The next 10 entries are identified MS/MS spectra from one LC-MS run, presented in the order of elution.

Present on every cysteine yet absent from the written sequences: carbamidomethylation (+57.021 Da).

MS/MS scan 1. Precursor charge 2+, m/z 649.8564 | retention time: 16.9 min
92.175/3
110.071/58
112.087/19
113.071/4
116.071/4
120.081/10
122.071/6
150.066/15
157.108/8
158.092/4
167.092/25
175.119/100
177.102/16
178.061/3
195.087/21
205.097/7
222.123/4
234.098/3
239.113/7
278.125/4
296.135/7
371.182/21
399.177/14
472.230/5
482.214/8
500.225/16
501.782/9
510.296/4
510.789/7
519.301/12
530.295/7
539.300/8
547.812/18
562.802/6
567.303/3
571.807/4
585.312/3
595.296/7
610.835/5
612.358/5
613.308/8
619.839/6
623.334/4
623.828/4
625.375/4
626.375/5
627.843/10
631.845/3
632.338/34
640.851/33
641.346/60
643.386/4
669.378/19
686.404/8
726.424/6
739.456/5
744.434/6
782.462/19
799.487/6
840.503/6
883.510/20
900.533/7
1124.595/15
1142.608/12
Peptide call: GFGHTLGNALRR - 0.99
Chemical formula: C56H91N21O15
Explained intensity: 78%
Backbone bonds with an ion: 6 of 11
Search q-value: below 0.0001
Protein's organism: Aliivibrio salmonicida
Residues whose order the peaks leave open: G1-F2, G7-R11
Peak identities: 175.12 y1+ +R, 686.40 y6+, 799.49 y7+ +L, 900.53 y8+ +T, 519.30 y9++ +H, 547.81 y10++ +G, 205.10 b2+ +GF, 399.18 b4+ +GH, 500.23 b5+ +T, 613.31 b6+ +L, 1124.60 b11+, 562.80 b11++, 157.11 y1-H2O+, 158.09 y1-NH3+, 612.36 y5-NH3+, 669.38 y6-NH3+, 782.46 y7-NH3+, 883.51 y8-NH3+, 510.30 y9-H2O++, 510.79 y9-NH3++, 539.30 y10-NH3++, 482.21 b5-H2O+, 595.30 b6-H2O+, 177.10 a2+, 371.18 a4+, 472.23 a5+, 585.31 a6+, 640.85 p-H2O++, 641.35 p-NH3++, 167.09 int. GH-CO, 195.09 int. GH, 239.11 int. HT, 278.13 int. GHT-H2O, 296.14 int. GHT, 110.07 imm. H, 112.09 imm. R-NH3, 120.08 imm. F

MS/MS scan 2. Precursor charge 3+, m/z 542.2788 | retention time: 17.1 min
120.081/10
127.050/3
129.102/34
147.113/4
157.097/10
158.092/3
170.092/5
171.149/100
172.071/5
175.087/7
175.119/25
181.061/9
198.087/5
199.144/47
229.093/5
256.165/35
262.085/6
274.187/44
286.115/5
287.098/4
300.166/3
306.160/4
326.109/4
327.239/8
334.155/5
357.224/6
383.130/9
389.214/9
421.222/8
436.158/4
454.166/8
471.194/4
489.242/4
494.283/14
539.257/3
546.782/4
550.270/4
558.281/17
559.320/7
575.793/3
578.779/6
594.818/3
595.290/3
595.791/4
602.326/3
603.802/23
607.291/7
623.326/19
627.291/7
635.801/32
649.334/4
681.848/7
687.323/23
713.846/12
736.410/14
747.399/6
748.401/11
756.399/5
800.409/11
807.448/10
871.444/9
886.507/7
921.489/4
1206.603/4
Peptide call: VVGVGGGGGNAIEHM[+15.9949]VR - 0.99
Chemical formula: C67H113N23O22S
Explained intensity: 76%
Backbone bonds with an ion: 13 of 16
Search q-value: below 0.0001
Protein's organism: Aliivibrio salmonicida
Residues whose order the peaks leave open: G8-N10
Peak identities: 175.12 y1+ +R, 274.19 y2+ +V, 421.22 y3+ +M[+15.9949], 558.28 y4+ +H, 687.32 y5+ +E, 800.41 y6+ +I, 871.44 y7+ +A, 550.27 y10++ +GGN, 578.78 y11++ +G, 607.29 y12++ +G, 635.80 y13++ +G, 713.85 y15++ +GV, 199.14 b2+ +VV, 256.17 b3+ +G, 158.09 y1-NH3+, 357.22 y3-CH4SO+, 494.28 y4-CH4SO+, 623.33 y5-CH4SO+, 736.41 y6-CH4SO+, 807.45 y7-CH4SO+, 921.49 y8-CH4SO+, 546.78 y11-CH4SO++, 1206.60 y13-CH4SO+, 603.80 y13-CH4SO++, 627.29 y13-NH3++, 681.85 y15-CH4SO++, 171.15 a2+, 129.10 int. VG-CO, 157.10 int. VG, 172.07 int. GN, 229.09 int. GGN, 286.12 int. GGGN

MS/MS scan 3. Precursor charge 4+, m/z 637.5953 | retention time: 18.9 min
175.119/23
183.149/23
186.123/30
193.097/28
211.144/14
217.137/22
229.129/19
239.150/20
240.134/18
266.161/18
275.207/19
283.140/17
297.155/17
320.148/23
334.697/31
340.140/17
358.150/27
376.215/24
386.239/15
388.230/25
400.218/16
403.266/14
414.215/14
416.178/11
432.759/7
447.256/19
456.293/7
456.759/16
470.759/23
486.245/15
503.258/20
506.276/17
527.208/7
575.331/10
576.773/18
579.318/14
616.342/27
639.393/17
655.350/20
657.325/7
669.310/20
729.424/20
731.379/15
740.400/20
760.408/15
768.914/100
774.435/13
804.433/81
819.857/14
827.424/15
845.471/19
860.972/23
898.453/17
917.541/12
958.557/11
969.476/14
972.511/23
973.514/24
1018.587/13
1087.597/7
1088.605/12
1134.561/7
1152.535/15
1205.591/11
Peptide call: GYHKPIMLAGGLGNIRDDHVQKK - 0.90
Chemical formula: C112H183N35O31S
Explained intensity: 38%
Backbone bonds with an ion: 10 of 22
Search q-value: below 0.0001
Protein's organism: Aliivibrio salmonicida
Residues whose order the peaks leave open: G1-H3, P5-M7, G11-L12, G13-D18, H19-V20
Peak identities: 275.21 y2+ +KK, 403.27 y3+ +Q, 639.39 y5+ +HV, 655.35 y11++, 740.40 y13++ +GL, 768.91 y14++ +G, 804.43 y15++ +A, 860.97 y16++ +L, 358.15 b3+ +GYH, 486.25 b4+ +K, 827.42 b7+ +PIM, 414.22 b7++, 470.76 b8++ +L, 506.28 b9++ +A, 386.24 y3-NH3+, 760.41 y14-NH3++, 340.14 b3-H2O+, 193.10 a2+
Likely co-fragmented peptide: GKELALESGIGAK/2 at m/z 636.86, with 186.12 b2+, 774.44 y8+, 845.47 y9+, 958.56 y10+, 1087.60 y11+

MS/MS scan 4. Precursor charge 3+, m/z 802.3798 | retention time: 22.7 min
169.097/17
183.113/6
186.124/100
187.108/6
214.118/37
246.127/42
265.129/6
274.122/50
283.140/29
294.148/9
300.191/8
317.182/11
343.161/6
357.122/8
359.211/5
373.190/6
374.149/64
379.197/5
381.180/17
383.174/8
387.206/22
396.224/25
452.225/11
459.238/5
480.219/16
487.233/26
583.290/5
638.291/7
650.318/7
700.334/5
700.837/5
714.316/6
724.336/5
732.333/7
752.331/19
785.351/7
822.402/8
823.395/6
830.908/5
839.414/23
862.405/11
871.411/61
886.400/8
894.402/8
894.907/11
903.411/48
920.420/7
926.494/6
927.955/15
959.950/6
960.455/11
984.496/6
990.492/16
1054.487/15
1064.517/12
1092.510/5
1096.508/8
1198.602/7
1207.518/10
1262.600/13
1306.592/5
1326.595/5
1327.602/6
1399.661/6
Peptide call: NVCLIPSSAHGTNPATASM[+15.9949]VSM[+15.9949]K - 0.99
Chemical formula: C98H165N29O35S3
Explained intensity: 80%
Backbone bonds with an ion: 12 of 22
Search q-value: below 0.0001
Protein's organism: Aliivibrio salmonicida
Residues whose order the peaks leave open: N1-V2, P6-A9, G11-N13, P14-A15, S18-V20, M22-K23
Peak identities: 294.15 y2+ +M[+15.9949]K, 381.18 y3+ +S, 714.32 y6+ +SM[+15.9949]V, 785.35 y7+ +A, 886.40 y8+ +T, 1054.49 y10+ +PA, 1326.60 y13+ +GTN, 732.33 y14++ +H, 903.41 y18++, 959.95 y19++ +I, 1096.51 y21++ +CL, 214.12 b2+ +NV, 374.15 b3+ +C, 487.23 b4+ +L, 317.18 y3-CH4SO+, 650.32 y6-CH4SO+, 822.40 y8-CH4SO+, 990.49 y10-CH4SO+, 1262.60 y13-CH4SO+, 1399.66 y14-CH4SO+, 700.33 y14-CH4SO++, 871.41 y18-CH4SO++, 894.40 y18-H2O++, 927.96 y19-CH4SO++, 1064.52 y21-CH4SO++, 357.12 b3-NH3+, 583.29 b5-NH3+, 186.12 a2+, 459.24 a4+, 169.10 int. PA, 187.11 int. VS, 246.13 int. CL-CO, 274.12 int. CL, 283.14 int. NPA, 343.16 int. PSSA, 373.19 int. VCL, 387.21 int. CLI, 480.22 int. PSSAH, 700.84 y14-CH4SO++ isotope, 894.91 y18-H2O++ isotope, 960.46 y19++ isotope, 1327.60 y13+ isotope

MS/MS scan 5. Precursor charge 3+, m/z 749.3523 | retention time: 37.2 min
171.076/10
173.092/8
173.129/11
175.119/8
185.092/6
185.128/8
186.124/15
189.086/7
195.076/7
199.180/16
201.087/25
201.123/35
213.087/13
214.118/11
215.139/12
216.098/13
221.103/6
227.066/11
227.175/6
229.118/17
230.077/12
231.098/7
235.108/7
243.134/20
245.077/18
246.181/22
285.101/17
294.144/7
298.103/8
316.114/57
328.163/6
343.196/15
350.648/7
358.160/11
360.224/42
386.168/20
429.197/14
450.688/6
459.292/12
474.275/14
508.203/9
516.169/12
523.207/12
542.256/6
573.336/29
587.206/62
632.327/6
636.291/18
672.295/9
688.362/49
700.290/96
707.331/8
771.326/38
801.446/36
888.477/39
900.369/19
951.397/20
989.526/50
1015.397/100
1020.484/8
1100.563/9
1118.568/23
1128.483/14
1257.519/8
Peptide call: HM[+15.9949]CAAIAEDLETSLDNVNVK - 0.99
Chemical formula: C92H152N26O35S2
Explained intensity: 92%
Backbone bonds with an ion: 16 of 19
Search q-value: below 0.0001
Protein's organism: Aliivibrio salmonicida
Residues whose order the peaks leave open: H1-M2, C3-A4, V19-K20
Peak identities: 246.18 y2+ +VK, 360.22 y3+ +N, 459.29 y4+ +V, 573.34 y5+ +N, 688.36 y6+ +D, 801.45 y7+ +L, 888.48 y8+ +S, 989.53 y9+ +T, 1118.57 y10+ +E, 285.10 b2+ +HM[+15.9949], 516.17 b4+ +CA, 587.21 b5+ +A, 700.29 b6+ +I, 350.65 b6++, 771.33 b7+ +A, 386.17 b7++, 900.37 b8+ +E, 450.69 b8++, 1015.40 b9+ +D, 508.20 b9++, 1128.48 b10+ +L, 1257.52 b11+ +E, 343.20 y3-NH3+, 1100.56 y10-H2O+, 221.10 b2-CH4SO+, 523.21 b5-CH4SO+, 636.29 b6-CH4SO+, 707.33 b7-CH4SO+, 951.40 b9-CH4SO+, 672.30 a6+, 171.08 int. TS-H2O, 173.09 int. AE-CO, 173.13 int. SL-CO, 185.13 int. AI, 186.12 int. NV-CO, 189.09 int. TS, 201.09 int. AE, 201.12 int. SL, 213.09 int. ET-H2O, 214.12 int. NV, 215.14 int. LE-CO, 227.07 int. ED-H2O, 229.12 int. DL, 230.08 int. DN, 231.10 int. ET, 243.13 int. LE, 245.08 int. ED, 298.10 int. AED-H2O, 316.11 int. AED, 328.16 int. NVN, 358.16 int. EDL, 429.20 int. IAED

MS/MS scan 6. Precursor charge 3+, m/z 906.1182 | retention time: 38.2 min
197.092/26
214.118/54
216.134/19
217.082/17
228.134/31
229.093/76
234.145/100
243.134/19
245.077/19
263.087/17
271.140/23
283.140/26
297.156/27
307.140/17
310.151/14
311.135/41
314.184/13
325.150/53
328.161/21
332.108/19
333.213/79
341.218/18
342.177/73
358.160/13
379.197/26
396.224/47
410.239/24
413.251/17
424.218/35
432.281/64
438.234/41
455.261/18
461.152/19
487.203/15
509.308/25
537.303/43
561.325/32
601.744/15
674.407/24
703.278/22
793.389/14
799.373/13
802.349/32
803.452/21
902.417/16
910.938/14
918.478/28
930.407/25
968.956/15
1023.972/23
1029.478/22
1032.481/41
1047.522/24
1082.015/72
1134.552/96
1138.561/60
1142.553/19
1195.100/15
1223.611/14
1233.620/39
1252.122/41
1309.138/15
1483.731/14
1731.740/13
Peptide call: VNGGLLVQDRDQGMVSEDELEVVSK - 0.99
Chemical formula: C113H190N32O43S
Explained intensity: 73%
Backbone bonds with an ion: 18 of 24
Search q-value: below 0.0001
Protein's organism: Aliivibrio salmonicida
Residues whose order the peaks leave open: Q8-D9, R10-M14, S24-K25
Peak identities: 234.15 y2+ +SK, 333.21 y3+ +V, 432.28 y4+ +V, 561.33 y5+ +E, 674.41 y6+ +L, 803.45 y7+ +E, 918.48 y8+ +D, 1047.52 y9+ +E, 1134.55 y10+ +S, 1233.62 y11+ +V, 910.94 y16++, 1032.48 y18++ +QD, 1082.02 y19++ +V, 1138.56 y20++ +L, 1195.10 y21++ +L, 1223.61 y22++ +G, 1252.12 y23++ +G, 1309.14 y24++ +N, 214.12 b2+ +VN, 271.14 b3+ +G, 328.16 b4+ +G, 1483.73 b14+, 216.13 y2-H2O+, 902.42 y16-NH3++, 1023.97 y18-NH3++, 197.09 b2-NH3+, 310.15 b4-H2O+, 311.14 b4-NH3+, 424.22 b5-NH3+, 537.30 b6-NH3+, 217.08 int. SE, 228.13 int. VQ, 229.09 int. NGG, 243.13 int. EL, 245.08 int. ED, 332.11 int. SED, 341.22 int. LVQ, 342.18 int. NGGL, 358.16 int. DEL, 461.15 int. SEDE, 487.20 int. EDEL

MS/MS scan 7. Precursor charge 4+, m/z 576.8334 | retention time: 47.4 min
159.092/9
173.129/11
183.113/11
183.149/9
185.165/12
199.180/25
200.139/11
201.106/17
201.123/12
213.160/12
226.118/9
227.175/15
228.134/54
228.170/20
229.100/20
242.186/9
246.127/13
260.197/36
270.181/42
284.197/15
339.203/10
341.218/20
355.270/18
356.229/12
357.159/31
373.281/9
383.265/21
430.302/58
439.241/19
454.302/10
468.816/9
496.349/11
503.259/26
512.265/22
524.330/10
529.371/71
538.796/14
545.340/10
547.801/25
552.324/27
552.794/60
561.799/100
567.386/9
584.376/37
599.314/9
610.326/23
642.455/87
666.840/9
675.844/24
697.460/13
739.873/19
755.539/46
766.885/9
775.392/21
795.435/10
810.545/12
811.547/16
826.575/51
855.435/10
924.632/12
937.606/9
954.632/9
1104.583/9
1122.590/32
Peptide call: VKQGADLHSSVPMQALLVGLLK - 0.99
Chemical formula: C103H178N28O29S
Explained intensity: 71%
Backbone bonds with an ion: 14 of 21
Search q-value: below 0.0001
Protein's organism: Aliivibrio salmonicida
Residues whose order the peaks leave open: V1-K2, G4-D6, L7-S10, L21-K22
Peak identities: 260.20 y2+ +LK, 373.28 y3+ +L, 430.30 y4+ +G, 529.37 y5+ +V, 642.46 y6+ +L, 755.54 y7+ +L, 826.58 y8+ +A, 954.63 y9+ +Q, 228.17 b2+ +VK, 356.23 b3+ +Q, 599.31 b6+ +GAD, 512.27 b10++, 1122.59 b11+ +V, 561.80 b11++, 610.33 b12++ +P, 675.84 b13++ +M, 739.87 b14++ +Q, 775.39 b15++ +A, 242.19 y2-H2O+, 355.27 y3-H2O+, 937.61 y9-NH3+, 339.20 b3-NH3+, 503.26 b10-H2O++, 1104.58 b11-H2O+, 552.79 b11-H2O++, 666.84 b13-H2O++, 766.89 b15-NH3++, 185.17 int. LV-CO, 199.18 int. LL-CO, 201.11 int. PM-CO, 213.16 int. LV, 227.18 int. LL, 229.10 int. PM, 270.18 int. LVG, 284.20 int. GLL, 357.16 int. PMQ, 383.27 int. LLVG
Likely co-fragmented peptide: INILIPQLVK/2 at m/z 575.88, with 228.13 b2+, 341.22 b3+, 454.30 b4+, 567.39 b5+, 584.38 y5+, 697.46 y6+, 810.55 y7+

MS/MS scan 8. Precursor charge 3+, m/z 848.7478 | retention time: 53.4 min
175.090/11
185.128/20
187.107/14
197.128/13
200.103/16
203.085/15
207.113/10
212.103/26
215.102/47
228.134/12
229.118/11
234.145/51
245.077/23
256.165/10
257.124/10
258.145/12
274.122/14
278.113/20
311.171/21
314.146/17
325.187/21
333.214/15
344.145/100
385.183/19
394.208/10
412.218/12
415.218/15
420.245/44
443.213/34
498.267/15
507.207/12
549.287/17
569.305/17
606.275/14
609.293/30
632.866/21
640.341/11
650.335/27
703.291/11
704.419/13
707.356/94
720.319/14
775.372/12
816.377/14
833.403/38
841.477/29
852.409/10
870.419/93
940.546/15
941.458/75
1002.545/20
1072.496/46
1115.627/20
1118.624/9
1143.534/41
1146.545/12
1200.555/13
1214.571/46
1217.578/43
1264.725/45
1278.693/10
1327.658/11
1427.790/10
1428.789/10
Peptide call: VDEVYNIGGAQAIAAMAYGTESVSK - 0.99
Chemical formula: C110H174N28O39S
Explained intensity: 72%
Backbone bonds with an ion: 19 of 24
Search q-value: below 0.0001
Protein's organism: Aliivibrio salmonicida
Residues whose order the peaks leave open: V1-D2, G8-Q11, S24-K25
Peak identities: 234.15 y2+ +SK, 333.21 y3+ +V, 420.25 y4+ +S, 549.29 y5+ +E, 650.34 y6+ +T, 707.36 y7+ +G, 870.42 y8+ +Y, 941.46 y9+ +A, 1072.50 y10+ +M, 1143.53 y11+ +A, 1214.57 y12+ +A, 1327.66 y13+ +I, 215.10 b2+ +VD, 344.15 b3+ +E, 443.21 b4+ +V, 606.28 b5+ +Y, 720.32 b6+ +N, 833.40 b7+ +I, 1146.55 b11+, 1217.58 b12+ +A, 852.41 y8-H2O+, 703.29 b6-NH3+, 816.38 b7-NH3+, 1200.56 b12-NH3+, 187.11 a2+, 415.22 a4+, 175.09 int. AM-CO, 185.13 int. AI, 200.10 int. AQ, 203.09 int. AM, 228.13 int. NI, 229.12 int. EV, 245.08 int. DE, 256.17 int. AIA, 257.12 int. GAQ, 274.12 int. AAM, 278.11 int. YN, 314.15 int. GGAQ, 507.21 int. DEVY
Likely co-fragmented peptide: KMPVNTLFALYPNLVHTLTLEK/3 at m/z 848.14, with 704.42 y6+, 841.48 y7+, 940.55 y8+, 1002.55 b9+, 1115.63 b10+, 1264.73 y11+, 1278.69 b11+, 1427.79 y12+

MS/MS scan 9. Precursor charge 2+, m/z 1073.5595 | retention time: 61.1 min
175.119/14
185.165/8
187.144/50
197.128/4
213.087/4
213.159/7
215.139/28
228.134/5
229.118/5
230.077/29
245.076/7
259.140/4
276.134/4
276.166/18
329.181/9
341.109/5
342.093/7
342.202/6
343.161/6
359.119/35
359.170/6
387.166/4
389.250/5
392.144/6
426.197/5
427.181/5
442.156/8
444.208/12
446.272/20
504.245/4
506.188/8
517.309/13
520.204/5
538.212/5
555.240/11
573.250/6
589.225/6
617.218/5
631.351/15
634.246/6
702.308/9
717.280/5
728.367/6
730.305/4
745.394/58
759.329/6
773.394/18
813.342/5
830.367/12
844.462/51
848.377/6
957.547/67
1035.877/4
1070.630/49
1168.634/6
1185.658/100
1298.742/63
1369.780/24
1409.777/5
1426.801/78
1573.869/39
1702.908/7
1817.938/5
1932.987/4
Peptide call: TINDEFGAIDILVNNAGITR - 0.99
Chemical formula: C93H152N26O32
Explained intensity: 90%
Backbone bonds with an ion: 18 of 19
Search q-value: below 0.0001
Protein's organism: Aliivibrio salmonicida
Residues whose order the peaks leave open: T1-I2
Peak identities: 175.12 y1+ +R, 276.17 y2+ +T, 389.25 y3+ +I, 446.27 y4+ +G, 517.31 y5+ +A, 631.35 y6+ +N, 745.39 y7+ +N, 844.46 y8+ +V, 957.55 y9+ +L, 1070.63 y10+ +I, 1185.66 y11+ +D, 1298.74 y12+ +I, 1369.78 y13+ +A, 1426.80 y14+ +G, 1573.87 y15+ +F, 1702.91 y16+ +E, 1817.94 y17+ +D, 215.14 b2+ +TI, 329.18 b3+ +N, 444.21 b4+ +D, 573.25 b5+ +E, 848.38 b8+ +FGA, 259.14 y2-NH3+, 728.37 y7-NH3+, 1168.63 y11-NH3+, 1409.78 y14-NH3+, 197.13 b2-H2O+, 426.20 b4-H2O+, 427.18 b4-NH3+, 555.24 b5-H2O+, 702.31 b6-H2O+, 759.33 b7-H2O+, 830.37 b8-H2O+, 187.14 a2+, 185.17 int. LV-CO, 213.16 int. LV, 228.13 int. IN, 229.12 int. ID, 230.08 int. ND, 245.08 int. DE, 276.13 int. FGA, 341.11 int. NDE-H2O, 342.20 int. IDI, 343.16 int. IND, 359.12 int. NDE, 392.14 int. DEF, 506.19 int. NDEF

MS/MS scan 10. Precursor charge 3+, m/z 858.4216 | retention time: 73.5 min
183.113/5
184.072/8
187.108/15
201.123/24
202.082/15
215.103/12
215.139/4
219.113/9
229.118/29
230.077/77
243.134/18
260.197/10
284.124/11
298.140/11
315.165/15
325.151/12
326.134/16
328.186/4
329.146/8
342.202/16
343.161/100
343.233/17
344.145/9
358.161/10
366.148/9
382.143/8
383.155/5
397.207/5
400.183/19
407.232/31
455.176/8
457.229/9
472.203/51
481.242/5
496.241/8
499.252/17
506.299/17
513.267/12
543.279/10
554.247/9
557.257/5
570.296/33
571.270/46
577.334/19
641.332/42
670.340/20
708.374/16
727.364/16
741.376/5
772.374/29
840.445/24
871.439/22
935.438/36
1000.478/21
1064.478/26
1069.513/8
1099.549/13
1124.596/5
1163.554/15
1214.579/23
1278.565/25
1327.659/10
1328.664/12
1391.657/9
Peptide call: NDIEVVGINDLIDVEYMAYM[+15.9949]LK - 0.99
Chemical formula: C114H181N25O38S2
Explained intensity: 90%
Backbone bonds with an ion: 18 of 21
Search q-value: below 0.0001
Protein's organism: Aliivibrio salmonicida
Residues whose order the peaks leave open: N1-D2, N9-D10, L21-K22
Peak identities: 260.20 y2+ +LK, 407.23 y3+ +M[+15.9949], 570.30 y4+ +Y, 641.33 y5+ +A, 772.37 y6+ +M, 935.44 y7+ +Y, 1064.48 y8+ +E, 1163.55 y9+ +V, 1278.57 y10+ +D, 1391.66 y11+ +I, 230.08 b2+ +ND, 343.16 b3+ +I, 472.20 b4+ +E, 571.27 b5+ +V, 670.34 b6+ +V, 727.36 b7+ +G, 840.45 b8+ +I, 1069.51 b10+ +ND, 343.23 y3-CH4SO+, 506.30 y4-CH4SO+, 577.33 y5-CH4SO+, 708.37 y6-CH4SO+, 871.44 y7-CH4SO+, 1000.48 y8-CH4SO+, 1099.55 y9-CH4SO+, 1214.58 y10-CH4SO+, 1327.66 y11-CH4SO+, 325.15 b3-H2O+, 326.13 b3-NH3+, 455.18 b4-NH3+, 554.25 b5-NH3+, 202.08 a2+, 315.17 a3+, 543.28 a5+, 187.11 int. DV-CO, 201.12 int. DI-CO, 215.10 int. DV, 215.14 int. IE-CO, 229.12 int. DI, 243.13 int. IE, 328.19 int. EVV, 342.20 int. IEV, 344.15 int. DVE, 358.16 int. DIE, 366.15 int. YMA, 382.14 int. AYM[+15.9949], 400.18 int. GIND, 457.23 int. DIEV, 1328.66 y11-CH4SO+ isotope

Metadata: Organism: Aliivibrio salmonicida LFI1238. Cultures in minimal medium with 1% beta-chitin harvested at mid-exponential phase; supernatant, pellet and chitin-bound fractions; BugBuster lysis, TCA precipitation, short SDS-gel cleanup, in-gel trypsin digestion, C18 ZipTip; label-free LC-MS/MS on Q Exactive. Recorded for this sample: strain: LFI1238; medium: minimal medium with 1% beta-chitin as sole carbon source; time: mid-exponential phase. Protein digestion was performed with trypsin. Recorded with HCD fragmentation (instrument: Q Exactive).